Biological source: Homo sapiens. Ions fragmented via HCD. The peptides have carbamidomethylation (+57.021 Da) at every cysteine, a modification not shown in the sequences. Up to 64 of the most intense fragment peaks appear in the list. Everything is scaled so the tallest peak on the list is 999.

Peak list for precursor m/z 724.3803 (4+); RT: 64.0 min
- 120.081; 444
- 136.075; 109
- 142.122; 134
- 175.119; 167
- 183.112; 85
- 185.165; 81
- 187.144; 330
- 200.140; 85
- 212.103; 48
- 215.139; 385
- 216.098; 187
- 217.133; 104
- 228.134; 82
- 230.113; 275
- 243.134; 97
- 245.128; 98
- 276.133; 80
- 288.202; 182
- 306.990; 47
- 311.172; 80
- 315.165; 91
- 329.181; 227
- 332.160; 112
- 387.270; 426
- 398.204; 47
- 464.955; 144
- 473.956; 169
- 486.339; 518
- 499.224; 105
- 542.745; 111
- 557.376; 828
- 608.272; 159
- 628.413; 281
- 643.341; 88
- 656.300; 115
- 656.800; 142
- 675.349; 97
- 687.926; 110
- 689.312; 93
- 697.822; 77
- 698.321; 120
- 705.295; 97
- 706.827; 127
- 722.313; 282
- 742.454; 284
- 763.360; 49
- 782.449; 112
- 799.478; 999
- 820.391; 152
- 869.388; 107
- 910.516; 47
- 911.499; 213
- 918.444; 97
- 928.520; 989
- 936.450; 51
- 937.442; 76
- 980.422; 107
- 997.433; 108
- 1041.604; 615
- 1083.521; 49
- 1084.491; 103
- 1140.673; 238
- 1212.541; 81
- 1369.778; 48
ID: LTPFSFENFQSQVTQVIEGNAAVVLR - 99%
Modifications: none | Molecular formula: C131H204N34O40 | Error: -1.8 ppm | Backbone bonds with an ion: 15 of 25 | Protein: NAD kinase (NADK, O95544) | Protein positions: 212-237 | Taxon: Homo sapiens | Order not shown by the fragments: L1-T2, P3-N8, Q10-V13, T14-Q15
Fragment assignments:
- 120.081; 444 (immonium F)
- 136.075; 109 (?)
- 142.122; 134 (?)
- 175.119; 167 (y1+)
- 183.112; 85 (?)
- 185.165; 81 (?)
- 187.144; 330 (a2+)
- 200.140; 85 (int(QV-CO))
- 212.103; 48 (int(TQ-H2O))
- 215.139; 385 (b2+)
- 216.098; 187 (int(QS))
- 217.133; 104 (int(PF-CO))
- 228.134; 82 (int(QV))
- 230.113; 275 (int(TQ))
- 243.134; 97 (int(IE))
- 245.128; 98 (int(PF))
- 276.133; 80 (int(FQ))
- 288.202; 182 (y2+)
- 306.990; 47 (?)
- 311.172; 80 (int(QVT-H2O))
- 315.165; 91 (int(SQV))
- 329.181; 227 (int(QVT))
- 332.160; 112 (int(PFS))
- 387.270; 426 (y3+)
- 398.204; 47 (?)
- 464.955; 144 (?)
- 473.956; 169 (?)
- 486.339; 518 (y4+)
- 499.224; 105 (?)
- 542.745; 111 (?)
- 557.376; 828 (y5+)
- 608.272; 159 (int(PFSFE))
- 628.413; 281 (y6+)
- 643.341; 88 (?)
- 656.300; 115 (?)
- 656.800; 142 (?)
- 675.349; 97 (b6-H2O+)
- 687.926; 110 (?)
- 689.312; 93 (?)
- 697.822; 77 (?)
- 698.321; 120 (?)
- 705.295; 97 (?)
- 706.827; 127 (?)
- 722.313; 282 (int(PFSFEN))
- 742.454; 284 (y7+)
- 763.360; 49 (?)
- 782.449; 112 (y8-NH3+)
- 799.478; 999 (y8+)
- 820.391; 152 (?)
- 869.388; 107 (?)
- 910.516; 47 (y9-H2O+)
- 911.499; 213 (y9-NH3+)
- 918.444; 97 (?)
- 928.520; 989 (y9+)
- 936.450; 51 (b8+)
- 937.442; 76 (?)
- 980.422; 107 (?)
- 997.433; 108 (?)
- 1041.604; 615 (y10+)
- 1083.521; 49 (b9+)
- 1084.491; 103 (?)
- 1140.673; 238 (y11+)
- 1212.541; 81 (?)
- 1369.778; 48 (y13+)